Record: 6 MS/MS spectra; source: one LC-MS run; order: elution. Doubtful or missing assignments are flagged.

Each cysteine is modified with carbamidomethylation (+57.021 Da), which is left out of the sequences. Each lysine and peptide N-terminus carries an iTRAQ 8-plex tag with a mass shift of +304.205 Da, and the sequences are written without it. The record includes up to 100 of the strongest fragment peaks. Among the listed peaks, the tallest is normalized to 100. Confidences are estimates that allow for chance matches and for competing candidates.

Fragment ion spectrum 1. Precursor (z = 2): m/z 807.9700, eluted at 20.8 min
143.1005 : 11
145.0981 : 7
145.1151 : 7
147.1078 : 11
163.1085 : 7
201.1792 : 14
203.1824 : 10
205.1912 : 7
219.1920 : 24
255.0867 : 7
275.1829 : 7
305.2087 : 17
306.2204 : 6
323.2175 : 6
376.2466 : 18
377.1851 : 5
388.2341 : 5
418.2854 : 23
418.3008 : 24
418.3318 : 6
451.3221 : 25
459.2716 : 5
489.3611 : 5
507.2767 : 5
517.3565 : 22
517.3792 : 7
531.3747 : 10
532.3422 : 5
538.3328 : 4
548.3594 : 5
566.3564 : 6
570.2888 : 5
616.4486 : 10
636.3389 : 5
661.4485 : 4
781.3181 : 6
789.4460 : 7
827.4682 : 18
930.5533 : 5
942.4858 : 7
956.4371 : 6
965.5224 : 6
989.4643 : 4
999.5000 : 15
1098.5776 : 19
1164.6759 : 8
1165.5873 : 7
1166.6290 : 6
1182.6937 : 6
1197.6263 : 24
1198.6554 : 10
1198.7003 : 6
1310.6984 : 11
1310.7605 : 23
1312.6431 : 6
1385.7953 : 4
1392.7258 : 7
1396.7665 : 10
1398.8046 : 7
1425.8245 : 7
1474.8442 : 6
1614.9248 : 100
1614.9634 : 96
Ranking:
* IVVGN[Deamidated]NFDK | 95%
Formula: C59[13C]14H119N17[15N]2O21 | Error: +1.0 ppm | Explained intensity: 21% | Residues whose order the peaks leave open: N6-F7
Explained peaks: 451.32 y1 | 566.36 y2 | 827.47 y4 | 942.49 y5 | 999.50 y6 | 1098.58 y7 | 1197.63 y8 | 418.30 b1 | 517.36 b2 | 489.36 a2

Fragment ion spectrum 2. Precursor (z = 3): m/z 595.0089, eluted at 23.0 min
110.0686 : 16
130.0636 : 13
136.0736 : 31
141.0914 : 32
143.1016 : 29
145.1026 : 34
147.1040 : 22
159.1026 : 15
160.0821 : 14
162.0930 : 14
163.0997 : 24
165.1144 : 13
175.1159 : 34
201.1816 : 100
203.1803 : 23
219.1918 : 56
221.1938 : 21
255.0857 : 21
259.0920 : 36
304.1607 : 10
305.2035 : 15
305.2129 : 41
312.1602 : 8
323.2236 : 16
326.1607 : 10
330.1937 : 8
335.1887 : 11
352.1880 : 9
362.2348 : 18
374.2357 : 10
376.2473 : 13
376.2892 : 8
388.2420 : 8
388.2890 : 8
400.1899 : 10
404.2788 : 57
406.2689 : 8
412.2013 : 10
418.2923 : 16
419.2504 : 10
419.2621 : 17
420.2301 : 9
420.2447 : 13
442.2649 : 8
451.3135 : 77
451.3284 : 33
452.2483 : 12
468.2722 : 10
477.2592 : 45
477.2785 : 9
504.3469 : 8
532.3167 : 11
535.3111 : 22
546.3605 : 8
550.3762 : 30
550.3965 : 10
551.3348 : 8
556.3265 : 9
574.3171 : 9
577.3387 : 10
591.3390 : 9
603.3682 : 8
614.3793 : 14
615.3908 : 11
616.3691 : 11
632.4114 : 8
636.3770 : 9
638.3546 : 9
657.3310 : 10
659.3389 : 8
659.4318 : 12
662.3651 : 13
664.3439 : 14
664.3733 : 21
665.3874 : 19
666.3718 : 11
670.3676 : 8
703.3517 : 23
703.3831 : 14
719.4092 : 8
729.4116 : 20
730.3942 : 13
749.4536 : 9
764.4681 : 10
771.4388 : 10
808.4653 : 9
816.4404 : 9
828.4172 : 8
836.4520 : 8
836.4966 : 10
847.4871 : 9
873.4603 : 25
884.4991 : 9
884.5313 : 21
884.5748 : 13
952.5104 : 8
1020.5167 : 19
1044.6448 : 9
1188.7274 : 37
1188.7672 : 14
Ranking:
* GDPEIGM[Oxidation]LVVK with an M+1 precursor | 85%
Formula: C65[13C]14H136N18[15N]2O23S | Explained intensity: 16% | Residues whose order the peaks leave open: L8-V9
Explained peaks: 451.31 y1 | 550.40 y2 | 362.23 b1 | 477.26 b2 | 574.32 b3 | 703.35 b4 | 816.44 b5 | 873.46 b6 | 1020.52 b7 | 305.21 whole tag

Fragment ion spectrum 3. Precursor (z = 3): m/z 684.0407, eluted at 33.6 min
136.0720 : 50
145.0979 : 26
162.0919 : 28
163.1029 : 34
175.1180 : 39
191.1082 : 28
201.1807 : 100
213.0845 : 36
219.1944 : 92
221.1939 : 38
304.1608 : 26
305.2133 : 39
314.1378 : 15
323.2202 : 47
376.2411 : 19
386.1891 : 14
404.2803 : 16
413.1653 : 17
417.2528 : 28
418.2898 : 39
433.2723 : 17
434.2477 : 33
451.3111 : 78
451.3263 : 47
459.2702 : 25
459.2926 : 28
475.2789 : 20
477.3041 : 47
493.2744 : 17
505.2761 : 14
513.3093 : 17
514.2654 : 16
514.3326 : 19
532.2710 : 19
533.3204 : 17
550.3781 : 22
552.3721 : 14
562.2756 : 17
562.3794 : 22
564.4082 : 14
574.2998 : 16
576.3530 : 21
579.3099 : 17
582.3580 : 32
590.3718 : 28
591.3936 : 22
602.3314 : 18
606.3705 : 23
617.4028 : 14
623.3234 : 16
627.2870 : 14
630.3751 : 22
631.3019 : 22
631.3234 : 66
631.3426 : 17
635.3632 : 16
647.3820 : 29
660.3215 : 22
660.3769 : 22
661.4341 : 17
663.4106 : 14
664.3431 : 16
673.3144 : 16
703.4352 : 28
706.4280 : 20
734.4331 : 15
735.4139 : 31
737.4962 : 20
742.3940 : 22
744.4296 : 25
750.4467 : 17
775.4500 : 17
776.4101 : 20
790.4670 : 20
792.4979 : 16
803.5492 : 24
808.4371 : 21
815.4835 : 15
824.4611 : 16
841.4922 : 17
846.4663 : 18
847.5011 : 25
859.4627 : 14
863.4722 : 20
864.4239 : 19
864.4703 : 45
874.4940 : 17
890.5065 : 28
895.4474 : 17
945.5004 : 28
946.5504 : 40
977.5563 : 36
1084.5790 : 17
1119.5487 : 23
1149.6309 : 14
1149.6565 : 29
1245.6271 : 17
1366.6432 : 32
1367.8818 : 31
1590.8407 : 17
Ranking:
* TSLEELQGGSLVN[Deamidated]LER | 90%
Formula: C80[13C]7H148N23[15N]O32 | Error: +5.2 ppm | Explained intensity: 16% | Residues whose order the peaks leave open: T1-L3, G8-S10
Explained peaks: 175.12 y1 | 304.16 y2 | 417.25 y3 | 532.27 y4 | 631.34 y5 | 744.43 y6 | 945.50 y9 | 606.37 b3 | 735.41 b4 | 864.47 b5 | 977.56 b6 | 514.27 y4-H2O | 475.28 b2-H2O | 846.47 b5-H2O | 305.21 whole tag

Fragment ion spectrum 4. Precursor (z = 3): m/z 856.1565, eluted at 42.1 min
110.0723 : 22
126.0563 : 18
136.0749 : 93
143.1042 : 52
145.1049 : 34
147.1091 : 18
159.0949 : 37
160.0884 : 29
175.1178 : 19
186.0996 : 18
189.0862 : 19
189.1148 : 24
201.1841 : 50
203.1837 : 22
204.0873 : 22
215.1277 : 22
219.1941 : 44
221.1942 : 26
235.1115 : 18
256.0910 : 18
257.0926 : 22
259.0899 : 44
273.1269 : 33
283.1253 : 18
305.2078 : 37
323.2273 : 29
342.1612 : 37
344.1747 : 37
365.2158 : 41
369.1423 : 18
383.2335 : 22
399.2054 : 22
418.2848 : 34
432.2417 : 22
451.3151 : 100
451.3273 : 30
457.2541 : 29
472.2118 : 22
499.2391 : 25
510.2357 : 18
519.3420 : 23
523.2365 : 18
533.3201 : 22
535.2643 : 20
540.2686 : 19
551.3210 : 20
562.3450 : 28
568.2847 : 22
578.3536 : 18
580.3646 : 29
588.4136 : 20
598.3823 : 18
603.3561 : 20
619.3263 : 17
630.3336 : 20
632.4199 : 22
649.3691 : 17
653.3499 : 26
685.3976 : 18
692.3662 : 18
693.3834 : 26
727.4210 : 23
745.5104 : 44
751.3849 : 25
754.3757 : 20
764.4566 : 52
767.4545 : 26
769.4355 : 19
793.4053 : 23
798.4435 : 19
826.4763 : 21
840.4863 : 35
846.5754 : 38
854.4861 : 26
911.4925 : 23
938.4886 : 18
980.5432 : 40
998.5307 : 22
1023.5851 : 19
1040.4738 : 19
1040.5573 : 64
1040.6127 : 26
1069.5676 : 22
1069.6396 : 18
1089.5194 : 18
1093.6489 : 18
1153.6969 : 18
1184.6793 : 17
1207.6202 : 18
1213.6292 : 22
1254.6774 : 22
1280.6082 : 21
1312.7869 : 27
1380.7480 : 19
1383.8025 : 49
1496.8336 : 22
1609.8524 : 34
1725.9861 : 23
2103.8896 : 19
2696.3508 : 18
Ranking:
* TLIITHSNQALNDLFEK with an M+1 precursor | 95%
Formula: C101[13C]14H189N29[15N]2O34 | Explained intensity: 17% | Residues whose order the peaks leave open: T1-L2, H6-N8, Q9-A10, N12-L14
Explained peaks: 451.32 y1 | 580.36 y2 | 727.42 y3 | 1069.57 y6 | 519.34 b2 | 632.42 b3 | 745.51 b4 | 846.58 b5 | 1184.68 b8 | 1383.80 b10 | 562.35 y2-H2O | 854.49 b13-H2O^2 | 911.49 b14-NH3^2 | 110.07 immonium H

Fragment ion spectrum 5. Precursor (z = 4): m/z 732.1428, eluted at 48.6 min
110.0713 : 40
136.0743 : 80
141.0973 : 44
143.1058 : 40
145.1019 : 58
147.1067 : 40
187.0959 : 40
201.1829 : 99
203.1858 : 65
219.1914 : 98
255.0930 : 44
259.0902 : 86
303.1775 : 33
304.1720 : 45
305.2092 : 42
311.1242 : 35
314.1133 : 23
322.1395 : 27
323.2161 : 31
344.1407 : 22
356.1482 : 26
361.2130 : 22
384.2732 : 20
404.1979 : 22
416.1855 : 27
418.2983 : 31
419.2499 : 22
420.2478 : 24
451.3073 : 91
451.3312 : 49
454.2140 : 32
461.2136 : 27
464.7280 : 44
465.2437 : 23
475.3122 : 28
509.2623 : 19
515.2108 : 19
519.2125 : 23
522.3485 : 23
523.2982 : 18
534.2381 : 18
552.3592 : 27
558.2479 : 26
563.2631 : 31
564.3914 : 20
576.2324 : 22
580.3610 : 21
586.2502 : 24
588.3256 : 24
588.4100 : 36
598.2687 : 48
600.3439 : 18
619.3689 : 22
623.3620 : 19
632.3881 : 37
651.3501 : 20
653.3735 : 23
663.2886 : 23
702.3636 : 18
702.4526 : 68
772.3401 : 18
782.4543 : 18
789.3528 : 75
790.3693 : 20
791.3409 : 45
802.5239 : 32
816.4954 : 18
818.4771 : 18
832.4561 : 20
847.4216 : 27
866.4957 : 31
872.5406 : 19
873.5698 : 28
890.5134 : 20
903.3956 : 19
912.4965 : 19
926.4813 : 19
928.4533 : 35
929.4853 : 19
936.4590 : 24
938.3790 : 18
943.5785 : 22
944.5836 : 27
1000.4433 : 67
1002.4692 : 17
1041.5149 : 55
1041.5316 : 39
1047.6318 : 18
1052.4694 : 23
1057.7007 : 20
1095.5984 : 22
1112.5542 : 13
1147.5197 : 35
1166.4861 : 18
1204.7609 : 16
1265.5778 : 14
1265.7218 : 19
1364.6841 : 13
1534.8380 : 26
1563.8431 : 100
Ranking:
* KYFTWDNVLFPNPEEMQR with an M+3 precursor | 65%
* KYFTWDN[Deamidated]VLFPNPEEMQR with an M+2 precursor | 10%
Explained peaks (top candidate): 303.18 y2 | 563.26 y4 | 789.35 y6 | 903.40 y7 | 1000.44 y8 | 1147.52 y9 | 1047.63 b3 | 1563.84 b7 | 772.34 y6-NH3 | 136.07 immonium Y

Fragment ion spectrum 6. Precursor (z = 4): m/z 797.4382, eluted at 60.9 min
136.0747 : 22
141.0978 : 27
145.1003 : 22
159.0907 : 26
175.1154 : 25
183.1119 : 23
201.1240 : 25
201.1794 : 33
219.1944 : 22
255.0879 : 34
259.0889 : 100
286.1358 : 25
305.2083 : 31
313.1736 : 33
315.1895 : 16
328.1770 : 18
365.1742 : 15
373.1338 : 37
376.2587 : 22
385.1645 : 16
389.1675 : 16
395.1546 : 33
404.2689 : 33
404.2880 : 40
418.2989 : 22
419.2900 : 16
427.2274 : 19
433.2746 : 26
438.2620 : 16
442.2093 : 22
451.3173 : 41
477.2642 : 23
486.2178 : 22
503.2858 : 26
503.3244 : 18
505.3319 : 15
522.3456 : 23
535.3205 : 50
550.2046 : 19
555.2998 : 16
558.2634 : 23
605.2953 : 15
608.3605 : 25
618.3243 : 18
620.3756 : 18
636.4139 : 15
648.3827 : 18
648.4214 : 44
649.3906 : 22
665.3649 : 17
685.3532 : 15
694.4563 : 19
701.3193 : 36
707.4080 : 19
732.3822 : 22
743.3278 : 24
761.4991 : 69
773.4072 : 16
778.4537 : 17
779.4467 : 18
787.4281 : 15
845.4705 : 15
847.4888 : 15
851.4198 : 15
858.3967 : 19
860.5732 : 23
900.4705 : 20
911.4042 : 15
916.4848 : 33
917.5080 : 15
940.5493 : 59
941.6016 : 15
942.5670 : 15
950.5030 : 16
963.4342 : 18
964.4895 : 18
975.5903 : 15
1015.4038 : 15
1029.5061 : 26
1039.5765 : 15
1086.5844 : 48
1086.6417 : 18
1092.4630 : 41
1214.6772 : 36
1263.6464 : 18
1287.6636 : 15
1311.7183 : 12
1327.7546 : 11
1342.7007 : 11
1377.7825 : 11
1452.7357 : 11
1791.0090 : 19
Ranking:
* VMLLVN[Deamidated]NTADEQLLIQGLALNDSLQR | 80%
Explained peaks: 503.29 y4 | 618.32 y5 | 732.38 y6 | 916.48 y8 | 1086.58 y10 | 1214.68 y11 | 1327.75 y12 | 404.29 b1 | 535.32 b2 | 648.42 b3 | 761.50 b4 | 860.57 b5 | 975.59 b6

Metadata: The biological source of the sample is Arachis hypogaea. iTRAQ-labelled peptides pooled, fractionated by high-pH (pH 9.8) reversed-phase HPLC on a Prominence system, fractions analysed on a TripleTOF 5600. The sample: run type: fraction series; material: shell; extract: high-pH reversed-phase peptide fraction; itraq channels: mixed treatment conditions. The peptides come from proteins digested with trypsin. Note that the instrument was TripleTOF 5600.